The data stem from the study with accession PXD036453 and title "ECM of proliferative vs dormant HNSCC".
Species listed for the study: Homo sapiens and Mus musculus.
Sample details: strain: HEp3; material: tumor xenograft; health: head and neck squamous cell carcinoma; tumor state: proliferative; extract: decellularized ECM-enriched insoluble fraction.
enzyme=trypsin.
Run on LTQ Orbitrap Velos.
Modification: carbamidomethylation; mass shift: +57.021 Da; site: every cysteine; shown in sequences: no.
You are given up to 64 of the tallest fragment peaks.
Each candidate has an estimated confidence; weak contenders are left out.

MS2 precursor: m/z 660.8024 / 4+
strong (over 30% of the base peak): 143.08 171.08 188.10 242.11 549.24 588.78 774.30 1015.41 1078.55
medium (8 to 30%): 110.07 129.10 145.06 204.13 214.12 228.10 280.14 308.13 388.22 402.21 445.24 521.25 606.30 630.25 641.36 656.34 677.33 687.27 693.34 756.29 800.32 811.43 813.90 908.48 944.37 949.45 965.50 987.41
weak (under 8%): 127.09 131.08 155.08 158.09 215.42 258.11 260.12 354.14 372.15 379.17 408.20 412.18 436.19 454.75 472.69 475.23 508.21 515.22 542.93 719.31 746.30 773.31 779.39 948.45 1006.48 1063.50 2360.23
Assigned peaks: Imm-H = 110.07 | y1-H2O = 129.10 | a2 = 145.06 | y2 = 204.13 | y5-H2O++ = 214.12 | int(P(ox)GA) = 242.11 | int(GSP(ox)) = 258.11 | int(P(ox)GH) = 308.13 | int(NGSP(ox)) = 372.15 | int(AP(ox)GH) = 379.17 | y4 = 388.22 | int(P(ox)GAP(ox)G) = 412.18 | y5 = 445.24 | y10++ = 454.75 | b5 = 515.22 | y18+++ = 542.93 | int(P(ox)GAP(ox)GH) = 549.24 | y7 = 641.36 | y15++ = 693.34 | b8-NH3 = 756.29 | b8 = 773.31 | y9 = 811.43 | y18++ = 813.90 | y10 = 908.48 | y11 = 965.50 | y23++ = 1006.48 | y24++ = 1063.50 | y12 = 1078.55
Rank 1: GDRGENGSP(ox)GAP(ox)GAP(ox)GHP(ox)GPP(ox)GPVGPSGK
Posterior probability: 40%
Measured neutral mass: 2639.180 Da